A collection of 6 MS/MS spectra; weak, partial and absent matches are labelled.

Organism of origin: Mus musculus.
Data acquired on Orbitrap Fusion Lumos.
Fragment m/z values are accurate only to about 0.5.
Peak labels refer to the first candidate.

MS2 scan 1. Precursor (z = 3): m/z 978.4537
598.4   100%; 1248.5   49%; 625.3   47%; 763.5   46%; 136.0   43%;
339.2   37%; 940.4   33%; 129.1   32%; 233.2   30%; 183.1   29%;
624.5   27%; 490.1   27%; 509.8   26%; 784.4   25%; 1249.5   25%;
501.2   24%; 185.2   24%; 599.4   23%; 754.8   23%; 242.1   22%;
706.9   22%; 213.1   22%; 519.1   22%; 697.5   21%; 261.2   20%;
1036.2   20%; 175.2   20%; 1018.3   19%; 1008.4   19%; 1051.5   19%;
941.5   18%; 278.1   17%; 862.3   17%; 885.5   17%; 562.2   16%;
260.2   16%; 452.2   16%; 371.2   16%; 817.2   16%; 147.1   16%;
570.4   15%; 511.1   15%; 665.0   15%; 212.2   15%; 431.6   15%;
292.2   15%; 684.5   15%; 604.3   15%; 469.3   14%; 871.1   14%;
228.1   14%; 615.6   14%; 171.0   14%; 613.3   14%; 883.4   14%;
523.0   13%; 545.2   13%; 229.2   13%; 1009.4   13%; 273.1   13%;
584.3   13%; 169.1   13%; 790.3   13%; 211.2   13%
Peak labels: 129.1 (y1-H2O), 136.0 (immonium Y), 147.1 (y1), 242.1 (y2-H2O), 260.2 (y2), 371.2 (y3-NH3), 431.6 (b7^2), 501.2 (y4), 598.4 (y5), 599.4 (y5 13C), 604.3 (b5), 684.5 (b17^3), 697.5 (y6), 763.5 (b13^2), 784.4 (y7), 862.3 (b7), 883.4 (y8), 940.4 (y9), 941.5 (y9 13C), 1018.3 (b9-H2O), 1036.2 (b9 or y18^2), 1051.5 (y10-NH3), 1248.5 (b11), 1249.5 (b11 13C)
Rank 1: [-17.0265]-QQAHREESSPDYNPY[+79.9663]QGVSVPLQLK
Match probability: 50%
Alternative assignments: [-17.0265]-QQAHREESS[+79.9663]PDYNPYQGVSVPLQLK, 30%; [-17.0265]-QQAHREES[+79.9663]SPDYNPYQGVSVPLQLK, 10%; [-17.0265]-QQAHREESSPDY[+79.9663]NPYQGVSVPLQLK, 10%

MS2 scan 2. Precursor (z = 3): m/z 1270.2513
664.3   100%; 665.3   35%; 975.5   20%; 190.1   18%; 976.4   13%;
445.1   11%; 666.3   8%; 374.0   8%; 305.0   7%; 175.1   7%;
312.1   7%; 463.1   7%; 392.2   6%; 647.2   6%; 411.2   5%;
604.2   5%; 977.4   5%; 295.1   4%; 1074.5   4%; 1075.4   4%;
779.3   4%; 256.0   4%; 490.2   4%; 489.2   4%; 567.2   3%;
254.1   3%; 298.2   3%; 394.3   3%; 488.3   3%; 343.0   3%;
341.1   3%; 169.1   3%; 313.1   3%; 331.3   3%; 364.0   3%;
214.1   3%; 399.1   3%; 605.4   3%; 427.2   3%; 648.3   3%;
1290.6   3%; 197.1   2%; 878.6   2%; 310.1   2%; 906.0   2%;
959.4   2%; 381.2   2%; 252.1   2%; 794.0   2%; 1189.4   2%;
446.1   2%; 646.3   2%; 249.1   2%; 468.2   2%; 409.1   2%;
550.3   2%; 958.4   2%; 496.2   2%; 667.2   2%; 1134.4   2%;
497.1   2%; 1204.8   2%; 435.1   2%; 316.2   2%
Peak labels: 175.1 (y1), 190.1 (b1), 295.1 (y2-NH3), 305.0 (b2), 312.1 (y2), 364.0 (a3), 374.0 (b3-H2O), 392.2 (b3), 411.2 (y3), 445.1 (b4-H2O), 446.1 (b4-H2O 13C), 463.1 (b4), 664.3 (y6), 665.3 (y6 13C), 779.3 (y7), 975.5 (y9), 976.4 (y9 13C), 1074.5 (y10), 1290.6 (y12)
Rank 1: [+42.0106]-M[+15.9949]DSASQDINLNS[+79.9663]PNKGVLSDFM[+15.9949]TDVPVDPGVVHR
Match probability: 55%
Alternative assignments: [+42.0106]-M[+15.9949]DSASQDINLNSPNKGVLS[+79.9663]DFM[+15.9949]TDVPVDPGVVHR, 35%; [+42.0106]-M[+15.9949]DSASQDINLNSPNKGVLSDFM[+15.9949]T[+79.9663]DVPVDPGVVHR, 5%

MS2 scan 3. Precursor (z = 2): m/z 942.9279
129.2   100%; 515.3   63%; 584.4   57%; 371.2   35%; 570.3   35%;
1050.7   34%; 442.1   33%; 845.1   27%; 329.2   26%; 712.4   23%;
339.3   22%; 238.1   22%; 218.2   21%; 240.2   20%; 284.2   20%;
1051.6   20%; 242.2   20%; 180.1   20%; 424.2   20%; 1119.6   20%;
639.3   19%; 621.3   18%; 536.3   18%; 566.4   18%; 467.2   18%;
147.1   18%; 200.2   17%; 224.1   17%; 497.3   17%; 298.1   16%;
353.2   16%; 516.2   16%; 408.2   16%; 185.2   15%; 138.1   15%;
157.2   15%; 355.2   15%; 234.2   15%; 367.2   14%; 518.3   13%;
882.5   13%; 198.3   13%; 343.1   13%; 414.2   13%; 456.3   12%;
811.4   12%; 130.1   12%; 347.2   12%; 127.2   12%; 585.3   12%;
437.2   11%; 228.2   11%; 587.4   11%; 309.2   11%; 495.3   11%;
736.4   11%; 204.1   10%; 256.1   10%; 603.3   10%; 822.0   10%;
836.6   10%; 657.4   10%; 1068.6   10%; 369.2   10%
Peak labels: 129.2 (y1-H2O), 147.1 (y1), 157.2 (a2), 185.2 (b2), 200.2 (y2-H2O), 218.2 (y2), 224.1 (b3-H2O), 242.2 (b3), 329.2 (y3-H2O), 343.1 (a4), 347.2 (y3), 353.2 (b4-H2O), 371.2 (b4), 414.2 (a5), 424.2 (b5-H2O), 442.1 (b5), 497.3 (y5-H2O), 515.3 (y5), 516.2 (y5 13C), 570.3 (b6), 584.4 (y6-H3PO4), 585.3 (y6-H3PO4 13C), 639.3 (b7-H3PO4), 712.4 (y7-H3PO4), 736.4 (b8-H3PO4), 882.5 (y9-H3PO4), 1050.7 (y11-H3PO4), 1051.6 (y10)
Rank 1: SPGEAKS[+79.9663]PAAVKS[+79.9663]PAEAK
Match probability: 99%
Alternative assignments: nothing close

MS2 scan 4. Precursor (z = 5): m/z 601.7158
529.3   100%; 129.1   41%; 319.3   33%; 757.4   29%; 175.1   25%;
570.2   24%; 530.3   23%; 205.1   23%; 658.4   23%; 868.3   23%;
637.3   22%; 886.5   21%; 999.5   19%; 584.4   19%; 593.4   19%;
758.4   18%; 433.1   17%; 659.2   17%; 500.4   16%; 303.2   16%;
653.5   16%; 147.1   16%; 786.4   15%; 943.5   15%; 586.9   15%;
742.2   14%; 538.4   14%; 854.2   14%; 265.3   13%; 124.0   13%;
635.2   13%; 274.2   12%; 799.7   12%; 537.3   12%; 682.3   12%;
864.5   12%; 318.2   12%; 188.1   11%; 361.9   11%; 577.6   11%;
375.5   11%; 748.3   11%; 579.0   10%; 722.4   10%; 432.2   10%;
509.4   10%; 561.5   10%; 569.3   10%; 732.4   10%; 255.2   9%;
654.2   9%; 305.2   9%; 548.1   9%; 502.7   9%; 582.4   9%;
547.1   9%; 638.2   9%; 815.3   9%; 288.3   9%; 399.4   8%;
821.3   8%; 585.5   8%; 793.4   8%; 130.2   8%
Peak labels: 129.1 (a1), 175.1 (y1), 255.2 (b5^2), 265.3 (y5^2), 274.2 (y2), 319.3 (b6^2), 432.2 (y4), 509.4 (b5), 529.3 (y5), 530.3 (y5 13C), 582.4 (precursor-H3PO4^5), 637.3 (b6), 638.2 (b6 13C), 658.4 (b12^2), 732.4 (b7-H2O), 799.7 (b15^2), 821.3 (b8), 864.5 (y8), 868.3 (b16^2)
Rank 1: RGHSAQIAKPIRPGQHPAAS[+79.9663]PTHPGTVR
Match probability: 98%
Alternative assignments: nothing close

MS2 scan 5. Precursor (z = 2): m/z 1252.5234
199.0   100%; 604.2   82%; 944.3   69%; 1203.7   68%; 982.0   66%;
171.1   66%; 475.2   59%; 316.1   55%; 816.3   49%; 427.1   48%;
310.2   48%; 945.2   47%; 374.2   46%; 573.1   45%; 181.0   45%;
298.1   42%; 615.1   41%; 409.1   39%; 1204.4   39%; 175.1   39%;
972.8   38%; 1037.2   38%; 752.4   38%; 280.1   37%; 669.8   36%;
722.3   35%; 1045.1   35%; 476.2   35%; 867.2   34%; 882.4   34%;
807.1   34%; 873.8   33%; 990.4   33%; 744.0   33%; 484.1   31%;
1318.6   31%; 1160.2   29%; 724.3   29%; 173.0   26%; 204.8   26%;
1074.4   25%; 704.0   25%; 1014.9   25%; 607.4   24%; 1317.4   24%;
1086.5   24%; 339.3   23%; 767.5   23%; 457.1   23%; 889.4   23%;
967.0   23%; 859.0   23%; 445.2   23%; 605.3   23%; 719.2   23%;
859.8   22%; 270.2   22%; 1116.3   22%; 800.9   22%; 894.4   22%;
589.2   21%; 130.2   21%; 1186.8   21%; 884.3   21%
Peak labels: 298.1 (b3-H2O), 316.1 (b3), 374.2 (y3), 427.1 (b4-H2O), 445.2 (b4), 475.2 (y4), 604.2 (y5), 605.3 (y5 13C), 719.2 (y6), 724.3 (b7-H2O), 882.4 (y15-H3PO4^2 or y14^2), 944.3 (y8), 945.2 (y8 13C), 982.0 (y16^2), 1203.7 (precursor-H3PO4^2), 1204.4 (b11-H3PO4), 1317.4 (y11)
Rank 1: EGEEPTVYS[+79.9663]DDEEPKDETARK
Match probability: 40%
Alternative assignments: EGEEPT[+79.9663]VYSDDEEPKDETARK, 30%; EGEEPTVY[+79.9663]SDDEEPKDETARK, 25%

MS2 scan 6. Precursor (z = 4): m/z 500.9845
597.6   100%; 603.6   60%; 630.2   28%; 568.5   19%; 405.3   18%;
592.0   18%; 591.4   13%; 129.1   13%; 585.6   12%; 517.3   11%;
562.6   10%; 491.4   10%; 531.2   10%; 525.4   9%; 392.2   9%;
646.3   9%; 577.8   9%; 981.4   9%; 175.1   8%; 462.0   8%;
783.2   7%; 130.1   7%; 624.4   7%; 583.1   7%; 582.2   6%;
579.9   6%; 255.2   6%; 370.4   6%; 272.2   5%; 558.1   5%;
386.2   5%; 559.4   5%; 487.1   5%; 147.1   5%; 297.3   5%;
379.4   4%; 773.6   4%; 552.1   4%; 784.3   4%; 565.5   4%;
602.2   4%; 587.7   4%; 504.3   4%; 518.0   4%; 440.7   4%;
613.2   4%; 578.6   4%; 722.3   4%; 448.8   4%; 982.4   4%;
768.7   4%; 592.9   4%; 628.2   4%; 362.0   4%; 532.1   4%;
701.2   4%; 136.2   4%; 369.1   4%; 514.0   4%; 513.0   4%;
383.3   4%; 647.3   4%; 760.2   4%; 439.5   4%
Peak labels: 175.1 (y1), 255.2 (y2-NH3), 272.2 (y2), 369.1 (y3-NH3), 386.2 (y3), 392.2 (y6^2), 491.4 (y8^2), 517.3 (y4), 559.4 (b9^2), 568.5 (y14-H3PO4^3), 597.6 (y15-H3PO4^3), 603.6 (y10-H3PO4^2 or b15-H2O^3), 630.2 (y15^3), 646.3 (y5), 647.3 (y5 13C), 981.4 (y8), 982.4 (y8 13C)
Rank 1: ISENPRRS[+79.9663]PTHEMNPR
Match probability: 60%
Alternative assignments: IS[+79.9663]ENPRRSPTHEMNPR, 35%